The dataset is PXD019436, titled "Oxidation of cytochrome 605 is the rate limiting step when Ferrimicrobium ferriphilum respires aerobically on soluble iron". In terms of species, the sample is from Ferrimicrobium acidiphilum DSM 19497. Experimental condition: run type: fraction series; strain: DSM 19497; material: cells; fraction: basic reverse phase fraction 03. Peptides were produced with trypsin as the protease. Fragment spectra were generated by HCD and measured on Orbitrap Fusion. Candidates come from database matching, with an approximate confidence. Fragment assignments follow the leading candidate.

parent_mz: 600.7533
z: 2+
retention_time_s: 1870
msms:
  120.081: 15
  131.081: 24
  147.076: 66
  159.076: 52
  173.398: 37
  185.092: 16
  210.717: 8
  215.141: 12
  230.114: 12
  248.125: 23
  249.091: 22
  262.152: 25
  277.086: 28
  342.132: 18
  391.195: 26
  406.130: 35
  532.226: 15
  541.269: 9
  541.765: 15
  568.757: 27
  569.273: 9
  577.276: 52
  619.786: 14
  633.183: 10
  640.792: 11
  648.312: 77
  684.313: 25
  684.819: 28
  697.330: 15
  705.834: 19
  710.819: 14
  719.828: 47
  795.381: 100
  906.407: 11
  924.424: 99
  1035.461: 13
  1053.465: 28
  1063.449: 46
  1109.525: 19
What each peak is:
262.152: y2 +SR
391.195: y3 +E
577.276: y4 +W
648.312: y5 +A
795.381: y6 +F
924.424: y7 +Q[+0.9840]
1053.465: y8 +E
277.086: b2 +M[+15.9949]E
406.130: b3 +Q[+0.9840]
906.407: y7-18
1035.461: y8-18
342.132: b3-64
249.091: a2
568.757: parent-64^2
120.081: imm. F
Putative IDs:
  M[+15.9949]EQ[+0.9840]FAWESR	99%
Modifications: oxidation on M1 and deamidation on Q3; Precursor mass error: +0.3 ppm; Cleavages seen: 7 of 8; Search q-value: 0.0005; Organism: Ferrimicrobium acidiphilum; Neutral mass: 1199.492 Da